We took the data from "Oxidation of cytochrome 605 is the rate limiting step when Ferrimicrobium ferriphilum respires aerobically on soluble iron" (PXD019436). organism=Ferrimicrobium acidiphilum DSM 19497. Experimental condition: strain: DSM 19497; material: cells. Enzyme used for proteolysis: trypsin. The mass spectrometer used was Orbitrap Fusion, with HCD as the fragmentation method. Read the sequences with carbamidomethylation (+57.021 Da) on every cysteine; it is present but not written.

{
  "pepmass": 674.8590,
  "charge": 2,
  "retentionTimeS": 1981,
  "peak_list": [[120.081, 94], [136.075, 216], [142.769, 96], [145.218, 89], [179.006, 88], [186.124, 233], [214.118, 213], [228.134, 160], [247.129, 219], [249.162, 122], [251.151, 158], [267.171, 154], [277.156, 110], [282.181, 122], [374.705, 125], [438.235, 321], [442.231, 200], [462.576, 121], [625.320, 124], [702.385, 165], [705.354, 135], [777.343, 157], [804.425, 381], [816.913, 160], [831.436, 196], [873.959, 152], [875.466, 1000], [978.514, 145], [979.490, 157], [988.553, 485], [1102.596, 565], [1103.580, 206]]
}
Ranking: {"LHPEVEVAINVE": "high"}
Mods: none
Molecular formula: C60H97N15O20
Precursor error: +0.0 ppm
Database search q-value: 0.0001
Organism: Ferrimicrobium acidiphilum
Measured neutral mass: 1347.703 Da
Marked peaks: int(NV-CO) 186.12, int(NV) 214.12, int(IN) 228.13, y2 247.13, b2 251.15, b8²⁺ 438.24, int(PEVEVA) 625.32, b6 705.35, b7 804.43, b8 875.47, b9 988.55, b10 1102.60